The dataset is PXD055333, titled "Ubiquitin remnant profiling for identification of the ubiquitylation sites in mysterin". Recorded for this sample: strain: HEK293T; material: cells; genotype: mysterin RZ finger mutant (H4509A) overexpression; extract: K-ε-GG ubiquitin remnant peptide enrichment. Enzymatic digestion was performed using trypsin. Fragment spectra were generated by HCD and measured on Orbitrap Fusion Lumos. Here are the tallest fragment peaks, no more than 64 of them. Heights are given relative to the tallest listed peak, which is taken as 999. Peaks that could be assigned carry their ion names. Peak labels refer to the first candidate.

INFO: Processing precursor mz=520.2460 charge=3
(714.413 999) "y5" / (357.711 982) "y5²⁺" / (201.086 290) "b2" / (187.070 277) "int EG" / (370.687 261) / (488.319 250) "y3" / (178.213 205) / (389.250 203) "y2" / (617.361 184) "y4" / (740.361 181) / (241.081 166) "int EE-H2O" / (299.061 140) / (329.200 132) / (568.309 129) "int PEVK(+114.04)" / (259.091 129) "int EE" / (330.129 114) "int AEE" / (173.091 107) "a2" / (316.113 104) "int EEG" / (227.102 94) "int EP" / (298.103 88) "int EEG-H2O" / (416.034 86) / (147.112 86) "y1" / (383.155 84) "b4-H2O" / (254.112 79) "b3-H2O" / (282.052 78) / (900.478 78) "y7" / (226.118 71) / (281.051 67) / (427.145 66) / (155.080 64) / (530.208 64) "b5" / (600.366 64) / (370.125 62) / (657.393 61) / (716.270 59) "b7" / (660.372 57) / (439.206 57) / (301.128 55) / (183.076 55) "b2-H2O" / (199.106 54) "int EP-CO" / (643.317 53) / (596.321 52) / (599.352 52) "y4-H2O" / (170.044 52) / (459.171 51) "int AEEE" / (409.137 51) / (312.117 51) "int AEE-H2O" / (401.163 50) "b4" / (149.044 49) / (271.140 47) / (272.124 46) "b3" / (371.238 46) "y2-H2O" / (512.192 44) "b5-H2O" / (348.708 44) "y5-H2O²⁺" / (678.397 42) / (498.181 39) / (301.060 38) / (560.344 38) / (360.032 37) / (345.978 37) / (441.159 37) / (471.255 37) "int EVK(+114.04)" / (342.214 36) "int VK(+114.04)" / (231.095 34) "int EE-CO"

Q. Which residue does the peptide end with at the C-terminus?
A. The residue is lysine (K).

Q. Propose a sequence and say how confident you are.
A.
* EAAEEEGEPEVK(+114.04)K [0.98]

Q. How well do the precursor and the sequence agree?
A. theoretical_mz=520.2459; error=+0.2 ppm.

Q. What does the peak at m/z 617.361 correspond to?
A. Assignment for m/z 617.361: y4, i.e. the last 4 residues (EVKK), charge 1+.

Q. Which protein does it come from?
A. Tyrosyl-DNA phosphodiesterase 2 (TDP2, O95551), residues 12 to 24.

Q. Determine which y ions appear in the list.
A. y1, y2, y3, y4, y5 and y7.